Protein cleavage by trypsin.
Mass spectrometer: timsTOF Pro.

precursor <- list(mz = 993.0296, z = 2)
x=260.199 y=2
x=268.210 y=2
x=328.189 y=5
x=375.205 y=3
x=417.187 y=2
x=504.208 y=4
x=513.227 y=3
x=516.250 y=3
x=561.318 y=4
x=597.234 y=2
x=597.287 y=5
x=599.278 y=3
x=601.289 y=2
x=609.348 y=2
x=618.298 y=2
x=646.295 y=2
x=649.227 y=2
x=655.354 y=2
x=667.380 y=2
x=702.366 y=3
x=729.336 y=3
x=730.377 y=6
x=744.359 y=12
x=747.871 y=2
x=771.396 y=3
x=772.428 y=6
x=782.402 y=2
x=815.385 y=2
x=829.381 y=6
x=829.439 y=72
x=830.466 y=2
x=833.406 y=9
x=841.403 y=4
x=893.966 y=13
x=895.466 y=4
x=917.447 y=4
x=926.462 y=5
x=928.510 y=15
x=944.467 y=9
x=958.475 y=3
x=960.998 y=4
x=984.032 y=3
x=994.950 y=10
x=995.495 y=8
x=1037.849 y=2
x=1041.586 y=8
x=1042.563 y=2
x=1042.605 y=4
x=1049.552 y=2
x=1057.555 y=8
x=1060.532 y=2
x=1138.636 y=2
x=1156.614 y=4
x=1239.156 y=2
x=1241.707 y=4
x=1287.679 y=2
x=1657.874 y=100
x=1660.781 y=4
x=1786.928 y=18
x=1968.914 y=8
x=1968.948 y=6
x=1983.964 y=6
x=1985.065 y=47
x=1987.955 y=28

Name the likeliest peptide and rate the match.
VVEPGDFSILVGPNSVDLK
Conf.: confident, 99%
Runners-up: nothing close

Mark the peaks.
| m/z | ion |
|---|---|
| 260.199 | y(2) |
| 328.189 | b(3) |
| 504.208 | internal-PGDFS |
| 513.227 | internal-PNSVD |
| 561.318 | y(5) |
| 597.287 | b(6) |
| 744.359 | b(7) |
| 772.428 | y(7) |
| 829.439 | y(8) |
| 893.966 | y(17)^2 |
| 926.462 | b(9)-18 |
| 928.510 | y(9) |
| 944.467 | b(9) |
| 984.032 | precursor-18^2 |
| 1041.586 | y(10) |
| 1057.555 | b(10) |
| 1138.636 | b(11)-18 |
| 1156.614 | b(11) |
| 1241.707 | y(12) |
| 1657.874 | y(16) |
| 1786.928 | y(17) |
| 1985.065 | precursor |

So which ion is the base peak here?
The ion observed at m/z 1657.874 is y(16). It represents the last 16 residues (PGDFSILVGPNSVDLK), charge 1+.

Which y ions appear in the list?
y2, y5, y7, y8, y9, y10, y12, y16 and y17.

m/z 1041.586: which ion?
The ion y(10) gives the peak at m/z 1041.586; it corresponds to the last 10 residues (LVGPNSVDLK), charge 1+.

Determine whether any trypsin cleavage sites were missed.
None.